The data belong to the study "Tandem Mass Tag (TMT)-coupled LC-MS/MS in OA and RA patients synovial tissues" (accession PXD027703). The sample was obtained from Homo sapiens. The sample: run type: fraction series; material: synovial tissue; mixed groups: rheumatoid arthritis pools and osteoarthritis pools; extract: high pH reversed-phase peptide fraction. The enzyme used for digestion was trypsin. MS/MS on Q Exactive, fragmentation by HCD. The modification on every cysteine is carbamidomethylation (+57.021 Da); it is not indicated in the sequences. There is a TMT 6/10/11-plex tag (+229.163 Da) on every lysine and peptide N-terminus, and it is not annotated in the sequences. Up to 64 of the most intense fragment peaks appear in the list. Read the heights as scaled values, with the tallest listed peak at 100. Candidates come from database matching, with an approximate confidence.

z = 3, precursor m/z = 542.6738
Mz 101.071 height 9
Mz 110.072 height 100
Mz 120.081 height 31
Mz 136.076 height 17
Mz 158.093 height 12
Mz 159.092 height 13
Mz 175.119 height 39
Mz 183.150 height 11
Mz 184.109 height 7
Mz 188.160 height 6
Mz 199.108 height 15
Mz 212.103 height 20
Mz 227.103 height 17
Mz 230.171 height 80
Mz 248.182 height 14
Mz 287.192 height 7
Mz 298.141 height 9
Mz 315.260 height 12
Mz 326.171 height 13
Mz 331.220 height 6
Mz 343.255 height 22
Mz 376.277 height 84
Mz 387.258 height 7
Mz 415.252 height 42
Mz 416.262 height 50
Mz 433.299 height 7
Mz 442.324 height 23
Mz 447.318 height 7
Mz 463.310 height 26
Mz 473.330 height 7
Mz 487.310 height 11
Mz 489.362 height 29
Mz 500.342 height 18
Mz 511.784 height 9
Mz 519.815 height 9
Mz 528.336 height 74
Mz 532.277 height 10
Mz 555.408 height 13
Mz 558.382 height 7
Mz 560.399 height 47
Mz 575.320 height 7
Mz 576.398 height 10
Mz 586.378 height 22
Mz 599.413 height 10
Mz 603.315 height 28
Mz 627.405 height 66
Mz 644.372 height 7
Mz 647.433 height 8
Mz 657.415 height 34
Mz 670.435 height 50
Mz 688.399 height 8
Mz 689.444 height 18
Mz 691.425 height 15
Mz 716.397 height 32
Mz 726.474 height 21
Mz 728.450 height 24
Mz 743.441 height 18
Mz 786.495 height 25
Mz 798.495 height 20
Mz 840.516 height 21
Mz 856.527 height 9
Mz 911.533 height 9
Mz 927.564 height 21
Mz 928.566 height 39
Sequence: GQLVVNPEALK
Assignment confidence: almost certain, 99%
Modified residues: only the fixed ones; Theoretical neutral mass: 1624.9918 Da; Precursor mass error: +4.8 ppm; Explained intensity: 39%; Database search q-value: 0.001; Protein: Guanylate-binding protein 2 (GBP2, P32456); Order taken from the database: none
Assigned peaks: 101.07 (imm(Q)) | 230.17 (tag ion) | 287.19 (b1) | 298.14 (int. PEA) | 376.28 (y1) | 387.26 (a2) | 415.25 (b2) | 489.36 (y2) | 500.34 (a3) | 528.34 (b3) | 560.40 (y3) | 599.41 (a4) | 627.41 (b4) | 689.44 (y4) | 726.47 (b5) | 786.50 (y5) | 840.52 (b6)